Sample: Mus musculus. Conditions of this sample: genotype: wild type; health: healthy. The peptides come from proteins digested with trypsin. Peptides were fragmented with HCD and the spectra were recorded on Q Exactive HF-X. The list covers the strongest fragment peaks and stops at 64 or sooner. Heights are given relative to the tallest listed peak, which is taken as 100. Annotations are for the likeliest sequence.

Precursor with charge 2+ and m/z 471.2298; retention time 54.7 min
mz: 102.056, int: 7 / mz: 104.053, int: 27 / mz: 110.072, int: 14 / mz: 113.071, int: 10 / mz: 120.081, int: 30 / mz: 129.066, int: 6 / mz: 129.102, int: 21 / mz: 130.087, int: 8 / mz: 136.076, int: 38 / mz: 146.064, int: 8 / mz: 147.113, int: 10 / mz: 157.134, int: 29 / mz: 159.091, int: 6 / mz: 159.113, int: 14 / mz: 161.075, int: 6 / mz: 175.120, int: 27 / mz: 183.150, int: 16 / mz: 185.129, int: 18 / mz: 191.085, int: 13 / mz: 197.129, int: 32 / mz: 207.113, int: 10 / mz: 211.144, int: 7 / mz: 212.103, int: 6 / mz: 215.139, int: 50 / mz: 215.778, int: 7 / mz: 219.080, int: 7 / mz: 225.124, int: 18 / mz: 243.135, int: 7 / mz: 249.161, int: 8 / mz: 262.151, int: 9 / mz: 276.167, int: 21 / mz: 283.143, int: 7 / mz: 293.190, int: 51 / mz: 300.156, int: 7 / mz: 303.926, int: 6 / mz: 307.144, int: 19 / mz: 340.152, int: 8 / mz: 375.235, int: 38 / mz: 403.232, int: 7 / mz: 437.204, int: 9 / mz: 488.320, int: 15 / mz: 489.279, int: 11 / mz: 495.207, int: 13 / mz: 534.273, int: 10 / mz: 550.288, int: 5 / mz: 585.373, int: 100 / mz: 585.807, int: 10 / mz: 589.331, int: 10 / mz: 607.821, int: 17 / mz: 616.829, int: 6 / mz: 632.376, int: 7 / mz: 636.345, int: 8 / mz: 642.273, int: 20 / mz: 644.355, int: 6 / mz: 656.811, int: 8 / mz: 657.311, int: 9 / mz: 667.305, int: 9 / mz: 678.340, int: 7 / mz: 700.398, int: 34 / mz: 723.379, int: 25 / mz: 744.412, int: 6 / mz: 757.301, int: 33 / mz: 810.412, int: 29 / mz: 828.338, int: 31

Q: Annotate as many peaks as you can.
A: y1+ (175.120), y2+ (262.151), y3+ (375.235), y4+ (489.279), y5+ (636.345), y6+ (723.379), y7+ (810.412), b2+ (219.080), a2+ (191.085), imm. M (104.053), imm. F (120.081)

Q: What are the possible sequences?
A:
- MSSFNLSR (prob. 99%)
Likely interfering peptide: IADFGMC(+57.02)K (2+, m/z 471.22): y1+ (147.113), b2+ (185.129), b3+ (300.156), y2+ (307.144), y4+ (495.207), y5+ (642.273), y6+ (757.301), y7+ (828.338)